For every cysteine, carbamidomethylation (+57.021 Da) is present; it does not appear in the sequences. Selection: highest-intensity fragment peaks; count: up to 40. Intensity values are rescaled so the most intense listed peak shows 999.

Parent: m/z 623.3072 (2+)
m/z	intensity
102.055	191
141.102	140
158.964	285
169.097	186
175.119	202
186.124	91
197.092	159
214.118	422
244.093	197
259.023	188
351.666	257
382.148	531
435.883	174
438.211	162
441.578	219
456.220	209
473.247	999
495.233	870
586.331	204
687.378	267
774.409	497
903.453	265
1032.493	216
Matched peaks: y1 at 175.119, y4 at 473.247, y5 at 586.331, y6 at 687.378, y7 at 774.409, y8 at 903.453, y9 at 1032.493, b2 at 214.118, y4-NH3 at 456.220, b2-NH3 at 197.092, a2 at 186.124, int. NE at 244.093, imm. E at 102.055
Proposed sequence: VNEESTIPNSR
Probability correct: 99%
Elemental formula: C50H84N16O21
Monoisotopic mass: 1244.5997 Da
Mass error: +0.1 ppm
Explained intensity: 57%
Cleavages seen: 7 of 10
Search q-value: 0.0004
Source protein: Polymeric immunoglobulin receptor (Pigr, P15083)
Position in protein: 345-355
Cleavage: one end was not made by the enzyme
Order taken from the database: V1-N2, P8-S10

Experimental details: The specimen is from Rattus norvegicus. Experimental condition: method: nanoLC-MS/MS, data-dependent acquisition, label-free. Protein digestion was performed with trypsin.